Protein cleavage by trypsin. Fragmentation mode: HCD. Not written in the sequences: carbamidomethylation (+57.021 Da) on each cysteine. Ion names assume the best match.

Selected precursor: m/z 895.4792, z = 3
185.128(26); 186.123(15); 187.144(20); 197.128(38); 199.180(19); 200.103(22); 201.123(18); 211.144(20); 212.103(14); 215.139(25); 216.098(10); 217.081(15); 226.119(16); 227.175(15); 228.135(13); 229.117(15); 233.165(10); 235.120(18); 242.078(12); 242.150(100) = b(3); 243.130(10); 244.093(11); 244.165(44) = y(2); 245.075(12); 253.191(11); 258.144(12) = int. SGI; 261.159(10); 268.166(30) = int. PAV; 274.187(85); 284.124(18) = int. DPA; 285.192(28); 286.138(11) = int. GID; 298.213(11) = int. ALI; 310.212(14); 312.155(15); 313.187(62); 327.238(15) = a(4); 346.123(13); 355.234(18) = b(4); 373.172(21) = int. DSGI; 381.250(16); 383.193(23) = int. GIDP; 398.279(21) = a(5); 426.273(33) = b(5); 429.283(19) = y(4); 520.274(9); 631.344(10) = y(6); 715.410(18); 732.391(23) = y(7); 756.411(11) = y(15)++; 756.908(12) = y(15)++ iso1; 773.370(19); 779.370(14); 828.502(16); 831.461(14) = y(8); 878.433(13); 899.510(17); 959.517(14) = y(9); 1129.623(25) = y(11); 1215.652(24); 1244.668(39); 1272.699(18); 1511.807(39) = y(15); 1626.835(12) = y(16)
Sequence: GALIAIFDSGIDPAVDGLQVTSDGKPK, probability 0.99
Molecular formula: C119H194N30O40; Calculated mass: 2683.4069 Da; Precursor error: +3.3 ppm; Intensity explained: 40%; Bonds covered: 12 of 26; Neutral mass: 2683.416 Da; Residues whose order the peaks leave open: G1-L3, I6-I11, P13-D16, G17-L18, S22-D23, G24-K25, P26-K27